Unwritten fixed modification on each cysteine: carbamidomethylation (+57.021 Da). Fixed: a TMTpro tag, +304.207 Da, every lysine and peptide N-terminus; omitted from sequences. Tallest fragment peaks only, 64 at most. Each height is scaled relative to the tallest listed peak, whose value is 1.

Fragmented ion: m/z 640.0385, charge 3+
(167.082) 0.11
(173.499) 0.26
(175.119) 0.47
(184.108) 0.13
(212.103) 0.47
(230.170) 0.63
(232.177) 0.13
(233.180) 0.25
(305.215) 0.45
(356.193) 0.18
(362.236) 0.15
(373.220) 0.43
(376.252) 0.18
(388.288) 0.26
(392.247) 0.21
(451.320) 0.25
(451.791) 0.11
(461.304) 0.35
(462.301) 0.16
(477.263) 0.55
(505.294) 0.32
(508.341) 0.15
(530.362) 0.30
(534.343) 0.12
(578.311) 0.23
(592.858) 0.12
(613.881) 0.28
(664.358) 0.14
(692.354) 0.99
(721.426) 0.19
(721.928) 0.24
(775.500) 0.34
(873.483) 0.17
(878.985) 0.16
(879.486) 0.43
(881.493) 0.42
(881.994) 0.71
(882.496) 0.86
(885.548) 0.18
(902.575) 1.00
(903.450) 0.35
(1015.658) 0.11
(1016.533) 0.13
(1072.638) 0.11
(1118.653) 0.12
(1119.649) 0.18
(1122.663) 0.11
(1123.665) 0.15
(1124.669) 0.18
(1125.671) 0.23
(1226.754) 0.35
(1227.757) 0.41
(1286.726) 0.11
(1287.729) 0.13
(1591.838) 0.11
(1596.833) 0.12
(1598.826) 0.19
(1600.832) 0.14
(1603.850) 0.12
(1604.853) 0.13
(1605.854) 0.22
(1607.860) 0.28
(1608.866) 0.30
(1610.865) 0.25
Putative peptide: GDTNPNIPKPTR (0.99)
Modifications: only the fixed ones | Elemental formula: C71[13C]14H142N20[15N]4O25 | Calculated mass: 1917.0929 Da | Precursor mass error: +0.4 ppm | Intensity explained: 39% | Bond coverage: 8 of 11 | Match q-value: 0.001 | Organism: Rattus norvegicus | Order not fixed by the main ion series: P5-N6, P8-K9, P10-T11
Labelled peaks: 175.119 (y1), 305.215 (whole tag), 356.193 (y3-NH3), 362.236 (b1), 373.220 (y3), 451.791 (y5++), 477.263 (b2), 578.311 (b3), 613.881 (y8++), 664.358 (a4), 692.354 (b4), 721.426 (y10++), 721.928 (y10++ isotope), 885.548 (y5-NH3), 902.575 (y5), 903.450 (b6), 1015.658 (y6), 1016.533 (b7), 1226.754 (y8), 1227.757 (y8 isotope)

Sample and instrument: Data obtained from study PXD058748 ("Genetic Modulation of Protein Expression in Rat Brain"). The sample was obtained from Rattus norvegicus. Sample conditions: material: whole brain. Peptides were generated by digestion with trypsin. Peptides were fragmented with HCD and the spectra were recorded on Orbitrap Fusion.